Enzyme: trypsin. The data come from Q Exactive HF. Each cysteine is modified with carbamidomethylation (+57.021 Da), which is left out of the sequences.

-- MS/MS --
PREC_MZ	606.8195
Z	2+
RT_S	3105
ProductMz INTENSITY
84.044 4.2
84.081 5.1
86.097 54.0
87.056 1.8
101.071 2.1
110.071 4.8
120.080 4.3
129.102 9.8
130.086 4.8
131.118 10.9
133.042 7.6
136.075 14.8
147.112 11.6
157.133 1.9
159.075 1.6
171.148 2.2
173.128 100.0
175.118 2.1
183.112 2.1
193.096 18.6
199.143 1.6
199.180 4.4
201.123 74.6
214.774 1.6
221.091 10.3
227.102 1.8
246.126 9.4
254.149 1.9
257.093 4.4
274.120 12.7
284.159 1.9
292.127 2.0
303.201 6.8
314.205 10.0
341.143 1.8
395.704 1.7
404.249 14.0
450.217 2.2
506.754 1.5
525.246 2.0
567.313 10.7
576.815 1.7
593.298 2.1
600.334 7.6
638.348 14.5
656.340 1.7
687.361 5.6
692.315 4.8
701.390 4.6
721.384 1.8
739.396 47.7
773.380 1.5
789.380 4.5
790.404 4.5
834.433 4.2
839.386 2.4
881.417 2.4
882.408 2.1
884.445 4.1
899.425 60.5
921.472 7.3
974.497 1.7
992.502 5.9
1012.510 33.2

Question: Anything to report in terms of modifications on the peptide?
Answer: No, nothing to report.

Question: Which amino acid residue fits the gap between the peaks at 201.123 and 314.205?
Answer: The two peaks differ by 113.082; this matches leucine or isoleucine (L/I), residue mass 113.084.

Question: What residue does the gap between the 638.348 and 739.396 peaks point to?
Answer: The residue matching the gap of 101.048 is threonine (T), residue mass 101.048.

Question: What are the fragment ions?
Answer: 147.11 is y1 | 303.20 is y3 | 404.25 is y4 | 567.31 is y5 | 284.16 is y5²⁺ | 638.35 is y6 | 739.40 is y7 | 899.43 is y8 | 450.22 is y8²⁺ | 1012.51 is y9 | 506.75 is y9²⁺ | 201.12 is b2 | 314.21 is b3 | 129.10 is y1-H2O | 130.09 is y1-NH3 | 721.38 is y7-H2O | 881.42 is y8-H2O | 183.11 is b2-H2O | 173.13 is a2 | 159.08 is TG internal | 246.13 is LC-CO internal | 274.12 is LC internal | 84.08 is imm. K-NH3 | 86.10 is imm. L/I | 133.04 is imm. C(cam) | 136.08 is imm. Y

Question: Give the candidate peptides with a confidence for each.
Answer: SLLCTAYTGVK (confident)